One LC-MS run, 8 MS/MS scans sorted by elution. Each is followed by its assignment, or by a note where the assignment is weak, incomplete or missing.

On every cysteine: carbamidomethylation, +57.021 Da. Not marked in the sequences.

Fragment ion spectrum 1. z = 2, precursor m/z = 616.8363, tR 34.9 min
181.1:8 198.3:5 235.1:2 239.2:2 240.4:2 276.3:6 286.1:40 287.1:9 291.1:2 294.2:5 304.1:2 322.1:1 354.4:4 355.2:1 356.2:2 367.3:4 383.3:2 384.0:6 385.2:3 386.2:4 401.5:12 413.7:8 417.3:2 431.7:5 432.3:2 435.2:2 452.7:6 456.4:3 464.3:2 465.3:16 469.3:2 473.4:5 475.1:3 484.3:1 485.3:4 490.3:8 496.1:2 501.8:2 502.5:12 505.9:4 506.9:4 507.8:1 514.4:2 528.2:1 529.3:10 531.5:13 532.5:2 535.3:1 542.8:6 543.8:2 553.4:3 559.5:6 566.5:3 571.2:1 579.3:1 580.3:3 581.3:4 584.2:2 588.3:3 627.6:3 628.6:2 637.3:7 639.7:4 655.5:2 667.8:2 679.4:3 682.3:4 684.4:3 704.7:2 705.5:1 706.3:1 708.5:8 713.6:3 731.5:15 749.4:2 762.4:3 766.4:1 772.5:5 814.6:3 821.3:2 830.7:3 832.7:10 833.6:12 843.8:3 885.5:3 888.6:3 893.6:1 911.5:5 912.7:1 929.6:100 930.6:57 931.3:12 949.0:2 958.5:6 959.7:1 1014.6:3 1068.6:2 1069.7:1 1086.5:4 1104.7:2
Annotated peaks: y4 at 531.5, y6 at 731.5, y7 at 832.7, y8 at 929.6, y8(2+) at 465.3, y9(2+) at 529.3, b3 at 401.5, b4 at 502.5, b7 at 830.7, y4-NH3 at 514.4, y6-H2O at 713.6, y7-H2O at 814.6, b2-H2O at 286.1, b4-NH3 at 485.3, a2 at 276.3, y4 isotope at 532.5, y8 isotope at 930.6
Sequence: (fo)-FKPTLSQQQK (prob. 0.90)

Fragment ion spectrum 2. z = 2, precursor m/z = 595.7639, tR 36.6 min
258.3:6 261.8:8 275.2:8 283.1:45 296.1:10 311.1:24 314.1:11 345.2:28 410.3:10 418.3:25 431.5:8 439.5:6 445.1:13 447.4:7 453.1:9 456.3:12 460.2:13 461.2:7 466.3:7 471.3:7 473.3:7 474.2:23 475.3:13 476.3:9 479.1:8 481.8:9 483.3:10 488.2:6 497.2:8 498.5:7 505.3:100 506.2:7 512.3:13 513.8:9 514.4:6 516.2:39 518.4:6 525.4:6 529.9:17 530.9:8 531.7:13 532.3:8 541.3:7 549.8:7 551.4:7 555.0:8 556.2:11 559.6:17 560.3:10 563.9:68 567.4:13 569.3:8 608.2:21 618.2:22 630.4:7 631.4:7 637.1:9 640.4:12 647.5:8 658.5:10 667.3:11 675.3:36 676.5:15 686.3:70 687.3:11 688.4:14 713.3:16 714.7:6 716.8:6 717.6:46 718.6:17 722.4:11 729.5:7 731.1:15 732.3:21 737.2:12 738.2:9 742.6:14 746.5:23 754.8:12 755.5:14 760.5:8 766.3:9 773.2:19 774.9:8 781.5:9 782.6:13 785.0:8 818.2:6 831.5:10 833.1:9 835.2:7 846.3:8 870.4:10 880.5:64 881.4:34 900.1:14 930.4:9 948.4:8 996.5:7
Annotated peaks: y3 at 418.3, y4 at 505.3, y5 at 618.2, y6 at 675.3, y7 at 746.5, b3 at 314.1, b4 at 445.1, b5 at 516.2, b7 at 686.3, b8 at 773.2, b3-H2O at 296.1, b6-NH3 at 556.2, b9-H2O at 870.4, y4 isotope at 506.2, y6 isotope at 676.5, b7 isotope at 687.3
Sequence: (fo)-NGNMAGISDQR (prob. 0.85)

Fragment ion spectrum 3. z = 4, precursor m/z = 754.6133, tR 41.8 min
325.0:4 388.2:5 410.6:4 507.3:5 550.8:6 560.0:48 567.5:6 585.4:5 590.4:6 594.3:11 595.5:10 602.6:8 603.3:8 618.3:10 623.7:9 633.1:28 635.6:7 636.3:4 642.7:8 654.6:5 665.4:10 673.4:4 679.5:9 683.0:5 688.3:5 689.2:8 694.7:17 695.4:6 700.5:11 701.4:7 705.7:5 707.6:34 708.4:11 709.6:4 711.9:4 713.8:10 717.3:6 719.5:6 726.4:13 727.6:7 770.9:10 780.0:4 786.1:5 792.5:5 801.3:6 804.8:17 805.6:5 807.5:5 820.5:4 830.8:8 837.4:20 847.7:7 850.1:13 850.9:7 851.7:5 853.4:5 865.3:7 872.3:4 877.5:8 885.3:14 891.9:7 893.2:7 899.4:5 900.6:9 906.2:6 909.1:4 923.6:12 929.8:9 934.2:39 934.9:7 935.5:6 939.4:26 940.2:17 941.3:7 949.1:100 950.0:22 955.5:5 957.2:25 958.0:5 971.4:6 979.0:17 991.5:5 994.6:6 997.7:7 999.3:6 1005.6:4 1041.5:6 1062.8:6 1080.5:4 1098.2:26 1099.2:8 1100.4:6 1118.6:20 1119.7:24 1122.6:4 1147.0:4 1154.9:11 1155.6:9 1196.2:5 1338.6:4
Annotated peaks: y4 at 507.3, y5 at 594.3, y6 at 707.6, y7 at 820.5, y8 at 877.5, y11 at 1118.6, y11(2+) at 560.0, b8 at 939.4, b16(2+) at 949.1, b16(3+) at 633.1, b17(3+) at 665.4, b20(2+) at 1098.2, b21(2+) at 1154.9, b15(2+) or y17-H2O(2+) at 885.3, y6 isotope at 708.4
Sequence: VVVCQEHSCKPGQVCQPSGGILSCVTK as its M+1 isotope (prob. 0.75) or VVVCQ(deam)EHSCKPGQVCQPSGGILSCVTK (prob. 0.10)
Either deamidation, or the instrument picked a heavier isotope.

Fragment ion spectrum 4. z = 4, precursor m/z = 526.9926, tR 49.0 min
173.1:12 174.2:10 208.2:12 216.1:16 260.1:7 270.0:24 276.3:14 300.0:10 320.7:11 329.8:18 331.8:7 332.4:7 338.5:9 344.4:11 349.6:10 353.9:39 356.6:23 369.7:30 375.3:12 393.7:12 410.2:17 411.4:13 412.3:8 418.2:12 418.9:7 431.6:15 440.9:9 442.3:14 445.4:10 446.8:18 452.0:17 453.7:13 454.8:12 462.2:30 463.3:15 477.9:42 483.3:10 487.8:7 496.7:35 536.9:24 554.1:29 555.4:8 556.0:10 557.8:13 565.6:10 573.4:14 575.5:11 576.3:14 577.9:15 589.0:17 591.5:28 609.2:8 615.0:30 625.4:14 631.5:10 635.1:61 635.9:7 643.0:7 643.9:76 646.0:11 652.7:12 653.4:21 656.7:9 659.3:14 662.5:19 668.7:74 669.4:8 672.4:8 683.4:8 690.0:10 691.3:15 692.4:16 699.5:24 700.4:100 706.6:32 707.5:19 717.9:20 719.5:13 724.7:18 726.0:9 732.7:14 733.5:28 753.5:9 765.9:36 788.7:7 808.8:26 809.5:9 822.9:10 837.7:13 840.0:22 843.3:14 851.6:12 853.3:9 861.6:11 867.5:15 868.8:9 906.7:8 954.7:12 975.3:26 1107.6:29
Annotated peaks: y2 at 276.3, y3 at 375.3, y4 at 462.2, y5 at 575.5, y6 at 706.6, y6(2+) at 353.9, y9(2+) at 496.7, b5 at 625.4, b6 at 753.5, b11(2+) at 643.9, b12(2+) at 700.4, b13(2+) at 765.9, b11-H2O(2+) at 635.1, y6 isotope at 707.5
Sequence: DDKHEQDM(ox)VN(deam)GIMLSVEK (prob. 0.90)

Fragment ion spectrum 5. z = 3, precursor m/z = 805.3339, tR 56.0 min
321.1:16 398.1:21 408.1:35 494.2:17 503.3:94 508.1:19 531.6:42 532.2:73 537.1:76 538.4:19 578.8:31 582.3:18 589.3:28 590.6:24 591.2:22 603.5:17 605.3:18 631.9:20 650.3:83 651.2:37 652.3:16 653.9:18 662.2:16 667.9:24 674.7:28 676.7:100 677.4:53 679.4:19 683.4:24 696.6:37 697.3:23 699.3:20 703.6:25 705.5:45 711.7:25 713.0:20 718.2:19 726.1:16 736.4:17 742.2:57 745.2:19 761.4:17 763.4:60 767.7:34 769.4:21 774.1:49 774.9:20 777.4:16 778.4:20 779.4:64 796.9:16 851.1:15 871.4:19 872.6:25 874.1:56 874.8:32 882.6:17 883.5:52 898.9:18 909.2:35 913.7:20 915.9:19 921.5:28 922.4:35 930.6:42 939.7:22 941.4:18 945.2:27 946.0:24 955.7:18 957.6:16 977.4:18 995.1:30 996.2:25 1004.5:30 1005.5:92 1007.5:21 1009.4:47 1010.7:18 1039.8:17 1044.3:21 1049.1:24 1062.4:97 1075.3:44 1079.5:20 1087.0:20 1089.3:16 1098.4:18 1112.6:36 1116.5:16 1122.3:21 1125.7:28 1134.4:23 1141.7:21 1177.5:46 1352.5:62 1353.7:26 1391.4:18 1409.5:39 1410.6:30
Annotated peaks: y3 at 408.1, y4 at 537.1, y5 at 650.3, y6 at 779.4, y8(2+) at 503.3, y9 at 1062.4, y10 at 1177.5, y10(2+) at 589.3, b12 at 1352.5, b12(2+) at 676.7, b13 at 1409.5, b13(2+) at 705.5, b17(2+) at 939.7, b20(2+) at 1134.4, y6-H2O at 761.4, b12-H2O(2+) at 667.9, b8 or b16-H2O(2+) at 874.1, y8 or y17(2+) at 1005.5, y5 isotope at 651.2, b12 isotope at 1353.7, b13 isotope at 1410.6
Sequence: (fo)-ATFGCHDGYSLDGPEEIECTK (prob. 0.60) or ATFGCHDGYS(fo)LDGPEEIECTK (prob. 0.25)
Too few site-determining ions to place the modification firmly.

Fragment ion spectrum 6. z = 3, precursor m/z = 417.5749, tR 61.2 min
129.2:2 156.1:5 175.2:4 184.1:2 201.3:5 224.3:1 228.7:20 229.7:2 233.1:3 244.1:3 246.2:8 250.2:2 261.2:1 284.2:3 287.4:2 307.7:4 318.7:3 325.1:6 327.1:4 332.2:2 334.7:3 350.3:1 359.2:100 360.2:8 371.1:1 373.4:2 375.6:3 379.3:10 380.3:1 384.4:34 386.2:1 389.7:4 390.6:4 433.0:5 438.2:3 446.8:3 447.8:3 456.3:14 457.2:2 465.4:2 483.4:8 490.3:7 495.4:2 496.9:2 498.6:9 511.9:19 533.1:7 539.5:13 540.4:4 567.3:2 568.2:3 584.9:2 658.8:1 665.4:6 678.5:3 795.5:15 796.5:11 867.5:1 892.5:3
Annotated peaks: nothing assigned
Sequence: no reliable match

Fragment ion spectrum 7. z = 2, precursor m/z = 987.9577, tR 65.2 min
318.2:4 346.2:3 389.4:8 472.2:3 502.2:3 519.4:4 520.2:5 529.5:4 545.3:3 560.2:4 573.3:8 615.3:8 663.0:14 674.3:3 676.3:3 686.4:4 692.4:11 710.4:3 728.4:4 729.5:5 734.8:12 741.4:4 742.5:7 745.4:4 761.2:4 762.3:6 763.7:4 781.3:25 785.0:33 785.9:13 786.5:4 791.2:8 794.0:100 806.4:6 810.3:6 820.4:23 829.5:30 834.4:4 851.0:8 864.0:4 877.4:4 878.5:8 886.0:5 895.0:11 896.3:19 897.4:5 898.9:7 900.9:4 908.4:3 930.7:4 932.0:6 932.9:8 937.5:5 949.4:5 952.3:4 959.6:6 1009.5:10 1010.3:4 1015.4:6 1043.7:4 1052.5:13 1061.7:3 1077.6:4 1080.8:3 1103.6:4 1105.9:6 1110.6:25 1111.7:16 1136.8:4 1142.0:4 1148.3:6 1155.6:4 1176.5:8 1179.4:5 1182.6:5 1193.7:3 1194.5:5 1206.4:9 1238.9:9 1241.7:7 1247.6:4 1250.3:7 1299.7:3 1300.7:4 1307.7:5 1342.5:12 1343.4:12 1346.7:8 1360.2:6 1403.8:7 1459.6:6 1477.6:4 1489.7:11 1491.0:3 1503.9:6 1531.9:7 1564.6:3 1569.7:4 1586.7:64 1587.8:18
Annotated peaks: y5 at 472.2, y6 at 573.3, y7 at 710.4, y8 at 781.3, y9 at 896.3, y10 at 1009.5, y11 at 1110.6, y13 at 1342.5, y14 at 1489.7, y15 at 1586.7, y15(2+) at 794.0, y16(2+) at 829.5, y17(2+) at 895.0, b3 at 318.2, b11 at 1194.5, b14 at 1503.9, y7-H2O at 692.4, y9-H2O at 878.5, y13-H2O(2+) at 663.0, y15-NH3 at 1569.7, y15-H2O(2+) at 785.0, y16-H2O(2+) at 820.4, b6-H2O at 615.3, b11-H2O at 1176.5, b12-H2O at 1247.6, y9 isotope at 897.4, y11 isotope at 1111.7, y13 isotope at 1343.4, y15 isotope at 1587.8
Sequence: SVMAPFTMTIDAHTNGN(-nh3)GK (prob. 0.50) or SVMAPFTMTIDAHTN(-nh3)GNGK (prob. 0.20)
Too few site-determining ions to place the modification firmly.

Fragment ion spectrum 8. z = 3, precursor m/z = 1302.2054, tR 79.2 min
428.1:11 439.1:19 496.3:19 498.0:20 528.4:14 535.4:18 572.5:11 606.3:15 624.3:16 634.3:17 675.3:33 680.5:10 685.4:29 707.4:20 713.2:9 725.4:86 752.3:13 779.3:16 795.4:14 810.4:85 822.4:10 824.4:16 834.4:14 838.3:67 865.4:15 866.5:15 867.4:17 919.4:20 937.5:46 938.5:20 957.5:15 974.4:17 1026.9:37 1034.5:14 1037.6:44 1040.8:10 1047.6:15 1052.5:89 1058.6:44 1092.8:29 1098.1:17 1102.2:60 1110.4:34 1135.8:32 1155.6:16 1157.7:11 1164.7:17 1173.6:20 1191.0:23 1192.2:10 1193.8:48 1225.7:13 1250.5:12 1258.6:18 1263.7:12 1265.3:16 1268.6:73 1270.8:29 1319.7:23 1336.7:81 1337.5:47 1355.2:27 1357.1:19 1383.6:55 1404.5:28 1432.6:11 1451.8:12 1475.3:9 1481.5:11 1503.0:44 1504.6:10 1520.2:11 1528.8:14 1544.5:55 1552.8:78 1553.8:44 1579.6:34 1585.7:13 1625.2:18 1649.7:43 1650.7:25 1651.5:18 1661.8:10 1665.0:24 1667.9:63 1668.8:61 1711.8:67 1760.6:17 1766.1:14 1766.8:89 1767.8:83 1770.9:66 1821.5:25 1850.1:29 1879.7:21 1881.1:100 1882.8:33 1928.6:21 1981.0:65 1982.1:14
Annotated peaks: nothing assigned
Sequence: no confident match

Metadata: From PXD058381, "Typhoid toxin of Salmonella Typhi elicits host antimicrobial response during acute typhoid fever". The sample under study is from Homo sapiens. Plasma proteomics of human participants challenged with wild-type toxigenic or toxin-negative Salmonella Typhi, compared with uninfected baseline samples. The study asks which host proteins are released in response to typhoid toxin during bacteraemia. Recorded for this sample: material: blood plasma, immunodepleted of 14 abundant proteins. Digestion: trypsin. Acquired on LTQ Orbitrap Elite with CID. The fragment scans are low resolution (about ±0.5 m/z).